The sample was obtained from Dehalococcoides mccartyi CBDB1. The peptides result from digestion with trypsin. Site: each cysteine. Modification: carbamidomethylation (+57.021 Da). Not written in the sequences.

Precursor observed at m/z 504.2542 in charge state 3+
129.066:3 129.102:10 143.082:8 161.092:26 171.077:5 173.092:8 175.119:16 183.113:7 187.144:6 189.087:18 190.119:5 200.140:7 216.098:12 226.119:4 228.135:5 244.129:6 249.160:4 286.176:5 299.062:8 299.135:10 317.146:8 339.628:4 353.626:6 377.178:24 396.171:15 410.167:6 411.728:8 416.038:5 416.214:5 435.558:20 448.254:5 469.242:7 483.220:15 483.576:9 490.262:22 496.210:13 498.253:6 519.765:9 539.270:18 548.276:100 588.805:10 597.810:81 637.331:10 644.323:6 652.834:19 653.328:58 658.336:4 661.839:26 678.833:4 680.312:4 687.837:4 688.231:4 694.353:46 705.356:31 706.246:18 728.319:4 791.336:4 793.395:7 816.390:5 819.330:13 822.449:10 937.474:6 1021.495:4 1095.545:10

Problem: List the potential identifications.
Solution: TSQVGTDKGFISDR, 99%

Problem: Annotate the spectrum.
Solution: a2 (161.092) | b2-H2O (171.077) | y1 (175.119) | b2 (189.087) | int QV-CO (200.140) | int SQ (216.098) | int QV (228.135) | int DK (244.129) | b3-H2O (299.135) | b3 (317.146) | y3 (377.178) | y7++ (411.728) | b4 (416.214) | y8++ (469.242) | y4 (490.262) | parent-H2O+++ (498.253) | y9++ (519.765) | y10-H2O++ (539.270) | y10++ (548.276) | y11-H2O++ (588.805) | y11++ (597.810) | y5 (637.331) | y12-H2O++ (652.834) | y12-NH3++ (653.328) | y12++ (661.839) | y6 (694.353) | y13++ (705.356) | y7 (822.449) | y8 (937.474) | b10 (1021.495) | y10 (1095.545)

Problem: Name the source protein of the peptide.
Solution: Aminotransferase (aspC, A0A916KN10), residues 2 to 15.